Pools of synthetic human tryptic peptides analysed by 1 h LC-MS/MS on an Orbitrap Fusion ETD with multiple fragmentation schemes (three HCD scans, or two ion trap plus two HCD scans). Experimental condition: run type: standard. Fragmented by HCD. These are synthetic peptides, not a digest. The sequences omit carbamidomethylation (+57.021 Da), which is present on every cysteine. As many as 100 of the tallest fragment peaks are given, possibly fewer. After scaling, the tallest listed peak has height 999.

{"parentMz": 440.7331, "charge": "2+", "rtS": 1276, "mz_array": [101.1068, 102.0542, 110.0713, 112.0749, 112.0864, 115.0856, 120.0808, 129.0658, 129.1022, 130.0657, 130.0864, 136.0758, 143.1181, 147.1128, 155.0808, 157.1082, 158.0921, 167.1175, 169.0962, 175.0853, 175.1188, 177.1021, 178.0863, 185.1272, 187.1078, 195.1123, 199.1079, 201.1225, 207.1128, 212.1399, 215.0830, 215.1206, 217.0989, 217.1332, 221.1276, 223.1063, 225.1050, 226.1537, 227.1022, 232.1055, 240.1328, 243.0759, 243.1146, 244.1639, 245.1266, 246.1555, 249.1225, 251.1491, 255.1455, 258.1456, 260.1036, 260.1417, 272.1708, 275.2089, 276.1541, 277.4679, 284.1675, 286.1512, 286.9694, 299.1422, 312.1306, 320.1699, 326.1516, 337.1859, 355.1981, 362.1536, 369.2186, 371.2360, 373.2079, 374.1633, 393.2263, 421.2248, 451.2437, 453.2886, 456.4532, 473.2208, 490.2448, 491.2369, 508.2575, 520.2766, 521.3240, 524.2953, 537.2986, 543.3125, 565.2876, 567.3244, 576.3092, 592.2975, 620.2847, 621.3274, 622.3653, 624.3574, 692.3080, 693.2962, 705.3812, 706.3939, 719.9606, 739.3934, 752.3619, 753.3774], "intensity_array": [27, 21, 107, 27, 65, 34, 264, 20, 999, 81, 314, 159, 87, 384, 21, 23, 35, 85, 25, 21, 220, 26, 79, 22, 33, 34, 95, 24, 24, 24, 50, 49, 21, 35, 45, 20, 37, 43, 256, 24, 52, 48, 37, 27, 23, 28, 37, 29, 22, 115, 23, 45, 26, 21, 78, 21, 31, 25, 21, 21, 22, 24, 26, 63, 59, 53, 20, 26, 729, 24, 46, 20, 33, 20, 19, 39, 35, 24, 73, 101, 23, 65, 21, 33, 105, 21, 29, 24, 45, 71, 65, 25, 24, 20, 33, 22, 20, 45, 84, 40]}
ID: KMTFPEK
ID confidence: 0.99
Chemical formula: C40H65N9O11S
Calculated monoisotopic mass: 879.4524 Da
Intensity explained: 50%
Cleavages seen: 6 of 6
Peak assignments: 101.1068: a1 | 102.0542: immonium E | 120.0808: immonium F | 129.1022: y1-H2O | 130.0864: y1-NH3 | 147.1128: y1 | 243.1146: b2-NH3 | 258.1456: y2-H2O | 260.1417: b2 | 276.1541: y2 | 355.1981: y3-H2O | 373.2079: y3 | 490.2448: b4-H2O | 491.2369: b4-NH3 | 508.2575: b4 | 520.2766: y4 | 621.3274: y5 | 752.3619: y6